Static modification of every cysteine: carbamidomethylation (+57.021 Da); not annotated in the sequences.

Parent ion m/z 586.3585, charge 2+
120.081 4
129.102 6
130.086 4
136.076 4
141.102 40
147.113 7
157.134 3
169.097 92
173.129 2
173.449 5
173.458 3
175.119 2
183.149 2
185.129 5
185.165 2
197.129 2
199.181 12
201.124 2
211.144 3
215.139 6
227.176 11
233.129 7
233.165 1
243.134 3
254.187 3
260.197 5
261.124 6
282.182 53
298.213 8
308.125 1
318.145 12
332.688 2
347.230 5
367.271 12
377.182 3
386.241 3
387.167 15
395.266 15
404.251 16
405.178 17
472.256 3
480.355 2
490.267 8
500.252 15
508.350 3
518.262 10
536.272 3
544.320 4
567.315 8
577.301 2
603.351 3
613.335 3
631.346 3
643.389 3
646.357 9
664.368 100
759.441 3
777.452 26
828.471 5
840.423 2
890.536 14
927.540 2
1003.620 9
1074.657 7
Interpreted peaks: y1 = 147.113; y2 = 260.197; y3 = 347.230; y4 = 404.251; y5 = 567.315; y6 = 664.368; y6++ = 332.688; y7 = 777.452; y8 = 890.536; y9 = 1003.620; y10 = 1074.657; b2 = 169.097; b3 = 282.182; b4 = 395.266; b5 = 508.350; y1-H2O = 129.102; y1-NH3 = 130.086; y4-H2O = 386.241; y6-H2O = 646.357; y7-H2O = 759.441; a2 = 141.102; a3 = 254.187; a4 = 367.271; a5 = 480.355; int AI-CO = 157.134; int SI-CO = 173.129; int IP-CO = 183.149; int AI = 185.129; int II-CO = 199.181; int SI = 201.124; int IP = 211.144; int II = 227.176; int PY-CO = 233.129; int PY = 261.124; int AII = 298.213; int YGS = 308.125; int PYG = 318.145; int PYGS = 405.178; int PYGSI = 518.262; immonium Y = 136.076
Putative IDs:
1. PAIIIPYGSIK: 99%
Modified residues: none; Chemical formula: C57H94N12O14; Monoisotopic mass: 1170.7012 Da; Precursor mass error: +1.0 ppm; Intensity explained: 84%; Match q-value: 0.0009; Neutral mass: 1170.702 Da; Order taken from the database: none

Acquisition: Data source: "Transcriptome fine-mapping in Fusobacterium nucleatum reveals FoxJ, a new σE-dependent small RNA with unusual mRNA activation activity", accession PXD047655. The origin of the sample is Fusobacterium nucleatum subsp. nucleatum ATCC 23726. Sample conditions: strain: ATCC 23726; material: cells; genome: NZ_CP028109.1. Digest: trypsin. The spectra come from Orbitrap Fusion, and fragmentation was by HCD.